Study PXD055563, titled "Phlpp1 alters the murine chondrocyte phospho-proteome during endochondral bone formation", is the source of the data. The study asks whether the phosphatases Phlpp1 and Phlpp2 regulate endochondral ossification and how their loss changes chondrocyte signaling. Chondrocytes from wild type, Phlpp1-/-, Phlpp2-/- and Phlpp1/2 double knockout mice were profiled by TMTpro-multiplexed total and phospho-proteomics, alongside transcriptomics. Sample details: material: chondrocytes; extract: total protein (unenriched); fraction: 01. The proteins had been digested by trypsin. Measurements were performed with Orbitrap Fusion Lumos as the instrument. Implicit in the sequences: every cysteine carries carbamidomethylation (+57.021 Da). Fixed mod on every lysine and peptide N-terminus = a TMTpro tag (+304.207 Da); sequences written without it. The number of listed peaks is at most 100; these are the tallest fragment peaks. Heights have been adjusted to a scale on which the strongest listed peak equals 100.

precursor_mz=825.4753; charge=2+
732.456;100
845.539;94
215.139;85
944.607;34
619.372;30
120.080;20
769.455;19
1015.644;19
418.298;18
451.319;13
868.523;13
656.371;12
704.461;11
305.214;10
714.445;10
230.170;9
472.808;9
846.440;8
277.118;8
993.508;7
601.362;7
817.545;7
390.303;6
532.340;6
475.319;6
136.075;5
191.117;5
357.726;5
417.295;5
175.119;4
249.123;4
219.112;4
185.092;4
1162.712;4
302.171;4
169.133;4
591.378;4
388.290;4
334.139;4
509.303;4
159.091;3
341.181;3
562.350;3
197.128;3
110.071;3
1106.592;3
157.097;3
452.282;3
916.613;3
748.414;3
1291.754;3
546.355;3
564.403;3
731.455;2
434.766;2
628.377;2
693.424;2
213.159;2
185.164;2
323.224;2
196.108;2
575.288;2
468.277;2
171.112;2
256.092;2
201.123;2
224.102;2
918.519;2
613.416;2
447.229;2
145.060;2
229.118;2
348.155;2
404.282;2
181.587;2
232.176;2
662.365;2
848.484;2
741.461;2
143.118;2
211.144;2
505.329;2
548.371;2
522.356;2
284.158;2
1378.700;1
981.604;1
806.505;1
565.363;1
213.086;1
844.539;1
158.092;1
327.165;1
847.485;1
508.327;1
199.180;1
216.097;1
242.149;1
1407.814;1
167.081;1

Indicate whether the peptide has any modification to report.
Modifications to report: none.

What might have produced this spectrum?
LGGSLIVAFEGSPV
Certainty: 0.99

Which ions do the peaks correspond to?
215.139: y2
302.171: y3
418.298: b1
475.319: b2
532.340: b3
619.372: b4
732.456: b5
845.539: b6
944.607: b7
1015.644: b8
1162.712: b9
1291.754: b10
197.128: y2-H2O
284.158: y3-H2O
341.181: y4-H2O
601.362: b4-H2O
714.445: b5-H2O
390.303: a1
591.378: a4
704.461: a5
817.545: a6
916.613: a7
143.118: VA-CO internal
145.060: GS internal
157.097: SP-CO internal
167.081: SP-H2O internal
171.112: VA internal
185.092: SP internal
185.164: IV-CO internal
191.117: AF-CO internal
201.123: SL internal
213.159: IV internal
219.112: AF internal
249.123: FE-CO internal
277.118: FE internal
334.139: FEG internal
348.155: AFE internal
120.080: imm(F)
305.214: intact tag